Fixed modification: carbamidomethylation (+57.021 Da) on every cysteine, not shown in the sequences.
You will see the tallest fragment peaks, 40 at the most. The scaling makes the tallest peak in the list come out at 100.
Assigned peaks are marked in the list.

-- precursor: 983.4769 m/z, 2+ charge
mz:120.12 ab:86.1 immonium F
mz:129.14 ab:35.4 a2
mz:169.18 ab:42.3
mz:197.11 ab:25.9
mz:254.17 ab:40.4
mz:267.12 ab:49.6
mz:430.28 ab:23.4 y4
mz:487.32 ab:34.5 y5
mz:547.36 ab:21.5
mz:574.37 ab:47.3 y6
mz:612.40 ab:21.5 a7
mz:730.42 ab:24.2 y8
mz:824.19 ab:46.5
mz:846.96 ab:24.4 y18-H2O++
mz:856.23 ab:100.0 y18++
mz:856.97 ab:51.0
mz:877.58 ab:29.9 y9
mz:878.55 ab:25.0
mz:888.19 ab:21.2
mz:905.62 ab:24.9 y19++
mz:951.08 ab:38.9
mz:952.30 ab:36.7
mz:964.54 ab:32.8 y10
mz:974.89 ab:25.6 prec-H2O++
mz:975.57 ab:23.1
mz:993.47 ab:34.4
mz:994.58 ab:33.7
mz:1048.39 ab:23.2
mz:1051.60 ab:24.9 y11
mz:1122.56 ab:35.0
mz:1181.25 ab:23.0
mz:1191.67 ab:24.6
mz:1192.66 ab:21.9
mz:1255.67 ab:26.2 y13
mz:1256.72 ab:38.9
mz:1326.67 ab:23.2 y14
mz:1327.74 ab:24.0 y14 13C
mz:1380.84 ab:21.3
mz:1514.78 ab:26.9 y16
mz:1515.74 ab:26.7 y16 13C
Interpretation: GVVPVGMAGM[+15.9949]SSFGVSGPGEK (secure, 98%)
Monoisotopic mass: 1964.9336 Da
Intensity explained: 49%
Cleavages seen: 12 of 20
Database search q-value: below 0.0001
Observed mass: 1964.939 Da
Order not fixed by the main ion series: G1-V2, P4-V5, G6-M7, G9-M10, G14-V15, P18-K21

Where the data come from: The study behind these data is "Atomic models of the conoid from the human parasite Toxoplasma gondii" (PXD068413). The sample material stems from Toxoplasma gondii. Protease for the digest: trypsin. Instrument | Orbitrap Eclipse. Low-resolution MS/MS; allow 0.5 m/z on fragment masses.